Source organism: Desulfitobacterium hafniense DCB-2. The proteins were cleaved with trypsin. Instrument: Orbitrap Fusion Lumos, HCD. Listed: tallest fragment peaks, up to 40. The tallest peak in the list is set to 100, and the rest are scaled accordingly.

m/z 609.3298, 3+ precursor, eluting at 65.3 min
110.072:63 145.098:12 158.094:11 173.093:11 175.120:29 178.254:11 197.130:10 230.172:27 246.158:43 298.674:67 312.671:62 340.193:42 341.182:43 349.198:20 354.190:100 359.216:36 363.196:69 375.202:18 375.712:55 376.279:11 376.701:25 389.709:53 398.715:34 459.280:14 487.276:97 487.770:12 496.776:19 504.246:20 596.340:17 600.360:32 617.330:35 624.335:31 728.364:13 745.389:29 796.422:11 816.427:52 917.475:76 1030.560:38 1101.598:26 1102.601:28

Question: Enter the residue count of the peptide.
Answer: Its length is 14 residues.

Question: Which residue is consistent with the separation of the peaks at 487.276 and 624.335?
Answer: Spacing 137.059 -> histidine (H), residue mass 137.059.

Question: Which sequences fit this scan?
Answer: [TMT6plex]-EQHTALTAQLEEAR
Reliability: 0.99

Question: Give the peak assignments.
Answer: 110.072 (H immonium), 145.098 (internal-TA-CO), 158.094 (y1-NH3), 173.093 (internal-TA), 175.120 (y1), 230.172 (cleaved tag), 246.158 (y2), 312.671 (b3++), 354.190 (b4-H2O++), 359.216 (b1), 363.196 (b4++), 375.202 (y3), 389.709 (b5-H2O++), 398.715 (b5++), 459.280 (a2), 487.276 (b2), 496.776 (b7-H2O++), 504.246 (y4), 596.340 (a3), 617.330 (y5), 624.335 (b3), 728.364 (y6-NH3), 745.389 (y6), 796.422 (b5), 816.427 (y7), 917.475 (y8), 1030.560 (y9), 1101.598 (y10), 1102.601 (y10 iso1)

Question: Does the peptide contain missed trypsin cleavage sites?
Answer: Zero missed sites.